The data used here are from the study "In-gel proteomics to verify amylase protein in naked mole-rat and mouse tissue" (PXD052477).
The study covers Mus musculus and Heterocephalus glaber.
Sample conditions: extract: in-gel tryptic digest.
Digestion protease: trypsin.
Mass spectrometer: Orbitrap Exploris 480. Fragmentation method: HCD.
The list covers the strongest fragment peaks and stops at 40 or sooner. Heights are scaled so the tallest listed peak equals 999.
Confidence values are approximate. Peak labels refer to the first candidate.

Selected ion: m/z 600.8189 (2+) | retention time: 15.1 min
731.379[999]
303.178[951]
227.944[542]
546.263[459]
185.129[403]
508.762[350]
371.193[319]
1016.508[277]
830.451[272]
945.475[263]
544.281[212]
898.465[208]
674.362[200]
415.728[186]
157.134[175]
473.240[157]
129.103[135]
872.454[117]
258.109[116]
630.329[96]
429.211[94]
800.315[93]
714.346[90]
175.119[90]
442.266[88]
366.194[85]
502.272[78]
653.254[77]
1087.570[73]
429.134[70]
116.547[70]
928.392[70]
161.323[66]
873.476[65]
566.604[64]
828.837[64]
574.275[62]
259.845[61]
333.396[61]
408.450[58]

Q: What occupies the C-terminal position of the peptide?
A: The residue is arginine (R).

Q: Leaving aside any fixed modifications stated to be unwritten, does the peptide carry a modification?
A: No, none to report.

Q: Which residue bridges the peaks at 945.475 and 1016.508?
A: gap=71.033; residue=alanine (A); residue mass=71.037

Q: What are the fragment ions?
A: 157.134 -> a2, 175.119 -> y1, 185.129 -> b2, 258.109 -> int AAD, 303.178 -> y2, 366.194 -> y7^2+, 371.193 -> b4, 415.728 -> y8^2+, 473.240 -> y9^2+, 508.762 -> y10^2+, 544.281 -> y11^2+, 546.263 -> y5, 674.362 -> y6, 714.346 -> y7-NH3, 731.379 -> y7, 830.451 -> y8, 898.465 -> b10, 945.475 -> y9, 1016.508 -> y10

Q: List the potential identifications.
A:
1) LAADVGKGADQR [99%]

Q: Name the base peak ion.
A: m/z 731.379, ion y7, the last 7 residues (GKGADQR), charge 1+.

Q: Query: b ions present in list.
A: b2, b4 and b10.